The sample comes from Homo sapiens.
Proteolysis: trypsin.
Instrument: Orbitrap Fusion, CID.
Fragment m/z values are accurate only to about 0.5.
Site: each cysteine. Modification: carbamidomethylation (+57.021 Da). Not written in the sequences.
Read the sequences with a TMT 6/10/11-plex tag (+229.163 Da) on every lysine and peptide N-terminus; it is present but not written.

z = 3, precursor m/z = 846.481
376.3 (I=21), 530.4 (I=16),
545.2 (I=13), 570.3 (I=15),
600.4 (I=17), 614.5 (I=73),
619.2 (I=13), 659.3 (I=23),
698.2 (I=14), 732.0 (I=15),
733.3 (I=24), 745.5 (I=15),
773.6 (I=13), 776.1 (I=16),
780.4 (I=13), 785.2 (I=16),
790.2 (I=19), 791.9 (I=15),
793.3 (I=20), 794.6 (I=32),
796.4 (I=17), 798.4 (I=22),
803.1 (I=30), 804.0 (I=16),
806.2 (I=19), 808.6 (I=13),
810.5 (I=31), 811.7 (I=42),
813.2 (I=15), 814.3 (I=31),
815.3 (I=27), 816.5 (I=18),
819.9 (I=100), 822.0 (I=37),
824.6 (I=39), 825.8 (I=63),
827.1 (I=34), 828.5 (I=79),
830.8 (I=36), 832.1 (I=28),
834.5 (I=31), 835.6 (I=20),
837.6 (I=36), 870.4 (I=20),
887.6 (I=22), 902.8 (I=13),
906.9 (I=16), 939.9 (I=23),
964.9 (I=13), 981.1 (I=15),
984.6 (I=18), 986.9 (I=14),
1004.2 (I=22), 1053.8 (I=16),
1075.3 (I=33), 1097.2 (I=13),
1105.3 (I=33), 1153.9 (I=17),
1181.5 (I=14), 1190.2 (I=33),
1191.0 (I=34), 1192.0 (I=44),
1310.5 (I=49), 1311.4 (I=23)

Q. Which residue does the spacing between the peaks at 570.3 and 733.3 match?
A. The residue matching the gap of 163.0 is tyrosine (Y), residue mass 163.1.

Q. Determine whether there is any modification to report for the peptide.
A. No, none.

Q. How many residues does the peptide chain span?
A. It has 17 residues.

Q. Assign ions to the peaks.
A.
y6: 828.5
b6^2+: 614.5
y11: 1310.5
b10^2+: 811.7
y16^2+: 1105.3
b14^2+: 1075.3
y12^2+: 834.5
b10-18^2+: 803.1
b4: 733.3
y11 isotope: 1311.4
b5: 870.4
y14^2+: 984.6
b3: 570.3
y13^2+: 902.8

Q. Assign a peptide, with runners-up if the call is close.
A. VLQYHKPVQASYFETLR
Estimated probability: 99%

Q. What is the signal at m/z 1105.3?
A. For m/z 1105.3, the assignment is y16^2+: the last 16 residues (LQYHKPVQASYFETLR), charge 2+.

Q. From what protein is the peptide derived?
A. Diphosphoinositol polyphosphate phosphohydrolase 1 (NUDT3, O95989), residues 128 to 144.

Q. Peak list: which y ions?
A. y6, y11, y12, y13, y14 and y16.